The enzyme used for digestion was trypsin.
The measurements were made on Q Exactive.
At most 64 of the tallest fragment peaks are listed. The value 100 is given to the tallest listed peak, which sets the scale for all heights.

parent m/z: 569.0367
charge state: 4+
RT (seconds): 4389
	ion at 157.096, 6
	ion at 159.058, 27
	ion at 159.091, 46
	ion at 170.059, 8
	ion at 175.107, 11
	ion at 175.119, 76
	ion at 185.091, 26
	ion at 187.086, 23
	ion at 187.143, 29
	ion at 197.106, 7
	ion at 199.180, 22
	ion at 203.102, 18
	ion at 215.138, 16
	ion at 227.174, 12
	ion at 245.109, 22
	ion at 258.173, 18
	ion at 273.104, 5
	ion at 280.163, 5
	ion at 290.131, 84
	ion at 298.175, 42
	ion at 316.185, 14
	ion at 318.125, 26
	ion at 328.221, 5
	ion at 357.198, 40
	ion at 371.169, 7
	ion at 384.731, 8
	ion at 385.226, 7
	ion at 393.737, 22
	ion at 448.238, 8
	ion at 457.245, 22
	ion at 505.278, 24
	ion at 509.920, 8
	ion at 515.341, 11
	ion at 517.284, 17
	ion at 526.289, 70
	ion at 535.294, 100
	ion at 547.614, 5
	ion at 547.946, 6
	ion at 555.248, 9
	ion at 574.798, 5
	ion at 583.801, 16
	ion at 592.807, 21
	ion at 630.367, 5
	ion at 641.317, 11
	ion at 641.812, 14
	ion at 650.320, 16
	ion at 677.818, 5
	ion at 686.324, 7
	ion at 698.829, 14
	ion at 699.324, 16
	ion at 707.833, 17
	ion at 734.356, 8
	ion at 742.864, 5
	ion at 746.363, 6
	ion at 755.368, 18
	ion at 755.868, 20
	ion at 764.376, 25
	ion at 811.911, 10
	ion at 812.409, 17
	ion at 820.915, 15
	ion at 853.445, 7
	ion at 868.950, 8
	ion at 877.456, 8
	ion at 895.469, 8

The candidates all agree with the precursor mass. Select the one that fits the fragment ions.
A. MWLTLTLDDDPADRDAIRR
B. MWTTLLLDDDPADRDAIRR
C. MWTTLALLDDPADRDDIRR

B
Matched b and y ion counts: 13 for A, 16 for B and 5 for C.

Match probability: 0.99
Peak annotations: 175.119 y1 +R; 515.341 y4 +AIR; 258.173 y4++; 630.367 y5 +D; 393.737 y6++ +R; 535.294 y9++ +PAD; 357.198 y9+++; 592.807 y10++ +D; 650.320 y11++ +D; 707.833 y12++ +D; 764.376 y13++ +L; 509.920 y13+++; 820.915 y14++ +L; 547.614 y14+++; 877.456 y15++ +L; 318.125 b2 +MW; 384.731 y6-H2O++; 385.226 y6-NH3++; 526.289 y9-H2O++; 583.801 y10-H2O++; 641.317 y11-H2O++; 641.812 y11-NH3++; 698.829 y12-H2O++; 699.324 y12-NH3++; 755.368 y13-H2O++; 755.868 y13-NH3++; 811.911 y14-H2O++; 812.409 y14-NH3++; 868.950 y15-NH3++; 290.131 a2; 175.107 internal-TT-CO; 185.091 internal-TT-H2O; 187.143 internal-TL-CO; 199.180 internal-LL-CO; 203.102 internal-TT; 215.138 internal-TL; 227.174 internal-LL; 298.175 internal-TTL-H2O; 316.185 internal-TTL; 328.221 internal-TLL; 555.248 internal-PADRD; 159.091 immonium W; 547.946 y14+++ isotope